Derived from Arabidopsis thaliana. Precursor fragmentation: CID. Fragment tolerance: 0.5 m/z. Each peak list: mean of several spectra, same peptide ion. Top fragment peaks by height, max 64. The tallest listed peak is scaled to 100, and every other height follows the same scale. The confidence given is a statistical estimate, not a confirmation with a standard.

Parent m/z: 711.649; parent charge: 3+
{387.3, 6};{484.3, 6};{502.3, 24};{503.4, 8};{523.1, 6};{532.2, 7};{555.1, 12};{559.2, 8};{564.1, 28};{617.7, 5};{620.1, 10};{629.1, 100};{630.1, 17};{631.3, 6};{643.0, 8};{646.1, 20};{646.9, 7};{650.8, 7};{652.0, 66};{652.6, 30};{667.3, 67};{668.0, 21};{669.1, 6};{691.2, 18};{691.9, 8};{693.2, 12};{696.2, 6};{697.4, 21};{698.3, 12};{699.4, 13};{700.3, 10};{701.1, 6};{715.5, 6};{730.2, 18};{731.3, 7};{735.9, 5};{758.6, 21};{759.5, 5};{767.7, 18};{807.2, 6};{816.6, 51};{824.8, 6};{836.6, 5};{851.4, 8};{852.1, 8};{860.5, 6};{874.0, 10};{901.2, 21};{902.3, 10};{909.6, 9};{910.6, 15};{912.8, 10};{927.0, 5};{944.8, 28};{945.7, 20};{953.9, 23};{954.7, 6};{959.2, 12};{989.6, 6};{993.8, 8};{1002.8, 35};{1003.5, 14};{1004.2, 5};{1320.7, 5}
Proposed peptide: [+28.0313]-TSVADGSS[+79.9663]PPHSHNIEM[+15.9949]SK[+28.0313] - tentative, 45% or [+28.0313]-TSVADGSSPPHSHNIEM[+15.9949]S[+79.9663]K[+28.0313] - doubtful, 35% or [+28.0313]-TSVADGSSPPHS[+79.9663]HNIEM[+15.9949]SK[+28.0313] - doubtful, 10%
These differ only in where the modification sits.
Organism: Arabidopsis thaliana
Peak identities (best match):
ion	m/z
b4	387.3
b5-H2O	484.3
b5	502.3
b5 iso1	503.4
b6	559.2
y9(2+) or b11-H2O(2+)	564.1
y11-H2O(2+)	652.0
b14-H3PO4(2+)	693.2
b8-H3PO4	715.5
y14-H3PO4(2+)	767.7
y14(2+)	816.6
y16-H3PO4(2+)	860.5
y15(2+)	874.0
y16(2+)	909.6
y17(2+)	959.2
y8	989.6
y18(2+)	1002.8
y11	1320.7